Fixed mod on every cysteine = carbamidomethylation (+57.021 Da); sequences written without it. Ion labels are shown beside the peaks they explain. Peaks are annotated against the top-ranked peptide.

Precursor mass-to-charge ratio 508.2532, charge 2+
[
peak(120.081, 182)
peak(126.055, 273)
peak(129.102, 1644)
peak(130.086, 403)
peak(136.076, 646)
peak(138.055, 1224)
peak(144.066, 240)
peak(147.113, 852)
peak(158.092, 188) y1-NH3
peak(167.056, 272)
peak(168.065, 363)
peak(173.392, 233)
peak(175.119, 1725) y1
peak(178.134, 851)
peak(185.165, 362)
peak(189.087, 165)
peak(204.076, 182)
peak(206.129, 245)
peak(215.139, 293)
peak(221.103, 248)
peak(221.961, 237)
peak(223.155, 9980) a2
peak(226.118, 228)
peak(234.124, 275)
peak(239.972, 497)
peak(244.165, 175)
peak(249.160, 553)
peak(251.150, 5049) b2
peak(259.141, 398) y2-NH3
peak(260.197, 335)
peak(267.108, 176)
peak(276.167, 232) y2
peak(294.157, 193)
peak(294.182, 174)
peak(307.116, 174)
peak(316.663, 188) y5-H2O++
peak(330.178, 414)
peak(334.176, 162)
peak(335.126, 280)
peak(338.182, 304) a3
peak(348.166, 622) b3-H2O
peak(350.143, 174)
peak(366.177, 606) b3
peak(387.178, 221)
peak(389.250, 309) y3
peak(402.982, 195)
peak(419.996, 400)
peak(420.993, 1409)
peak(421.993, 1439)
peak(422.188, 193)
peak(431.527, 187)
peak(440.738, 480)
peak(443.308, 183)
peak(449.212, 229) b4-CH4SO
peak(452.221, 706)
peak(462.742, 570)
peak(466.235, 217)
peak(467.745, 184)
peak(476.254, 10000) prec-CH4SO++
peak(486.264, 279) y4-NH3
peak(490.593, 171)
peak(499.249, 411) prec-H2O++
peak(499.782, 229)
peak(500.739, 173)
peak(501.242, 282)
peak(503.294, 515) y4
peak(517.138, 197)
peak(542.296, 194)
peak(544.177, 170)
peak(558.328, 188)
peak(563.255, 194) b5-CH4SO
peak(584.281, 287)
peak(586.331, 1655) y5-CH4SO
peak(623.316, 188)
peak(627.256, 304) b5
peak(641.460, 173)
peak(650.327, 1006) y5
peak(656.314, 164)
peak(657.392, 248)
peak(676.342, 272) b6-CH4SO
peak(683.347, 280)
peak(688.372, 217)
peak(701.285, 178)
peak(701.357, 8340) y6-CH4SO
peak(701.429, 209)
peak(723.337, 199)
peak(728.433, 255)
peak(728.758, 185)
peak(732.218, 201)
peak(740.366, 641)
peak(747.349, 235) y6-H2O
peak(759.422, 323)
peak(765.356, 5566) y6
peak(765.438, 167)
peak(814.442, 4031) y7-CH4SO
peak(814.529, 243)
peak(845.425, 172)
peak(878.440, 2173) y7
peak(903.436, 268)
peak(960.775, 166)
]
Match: HIDM[Oxidation]NLTR [0.99]
Elemental formula: C41H70N14O14S; Calculated mass: 1014.4917 Da; Matched intensity: 68%; Bonds covered: 7 of 7; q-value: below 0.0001; Neutral mass: 1014.492 Da; Order not fixed by the main ion series: none

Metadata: The sample: organism: human gut microbiota; material: fecal microbes (stool). Protease for the digest: trypsin. MS/MS on Orbitrap Fusion, fragmentation by HCD.